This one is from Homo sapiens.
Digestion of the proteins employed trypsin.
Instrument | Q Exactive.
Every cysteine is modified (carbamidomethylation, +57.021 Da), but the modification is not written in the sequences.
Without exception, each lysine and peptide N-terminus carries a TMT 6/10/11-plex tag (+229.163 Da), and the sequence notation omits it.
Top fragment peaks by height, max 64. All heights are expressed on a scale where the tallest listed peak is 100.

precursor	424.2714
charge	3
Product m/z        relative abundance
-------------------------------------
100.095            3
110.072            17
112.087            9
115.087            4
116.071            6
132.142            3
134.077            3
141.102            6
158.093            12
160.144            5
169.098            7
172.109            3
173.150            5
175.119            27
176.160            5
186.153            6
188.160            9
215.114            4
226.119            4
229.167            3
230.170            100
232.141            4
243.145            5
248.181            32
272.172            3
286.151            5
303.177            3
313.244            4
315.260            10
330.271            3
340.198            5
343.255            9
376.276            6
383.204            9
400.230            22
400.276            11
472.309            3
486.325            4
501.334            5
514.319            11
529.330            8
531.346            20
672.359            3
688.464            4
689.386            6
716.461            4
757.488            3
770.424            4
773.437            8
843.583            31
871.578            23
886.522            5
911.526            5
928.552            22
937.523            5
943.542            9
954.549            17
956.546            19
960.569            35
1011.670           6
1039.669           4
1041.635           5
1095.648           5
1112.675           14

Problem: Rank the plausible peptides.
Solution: IGNKPAGR
Probability correct: 99%

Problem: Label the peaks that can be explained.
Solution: 175.119 (y1 +R), 232.141 (y2 +G), 303.177 (y3 +A), 400.230 (y4 +P), 757.488 (y5 +K), 928.552 (y7 +GN), 343.255 (b1 +I), 400.276 (b2 +G), 514.319 (b3 +N), 871.578 (b4 +K), 1039.669 (b6 +PA), 158.093 (y1-17), 215.114 (y2-17), 286.151 (y3-17), 383.204 (y4-17), 911.526 (y7-17), 315.260 (a1), 486.325 (a3), 843.583 (a4), 1011.670 (a6), 226.119 (int. PAG), 529.330 (int. GNK), 112.087 (immonium R-17), 230.170 (intact tag)

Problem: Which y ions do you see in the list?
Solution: y1, y2, y3, y4, y5 and y7.

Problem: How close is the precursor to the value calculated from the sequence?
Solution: We calculate m/z 424.2714, so the error is +0.1 ppm.

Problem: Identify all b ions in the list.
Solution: b1, b2, b3, b4 and b6.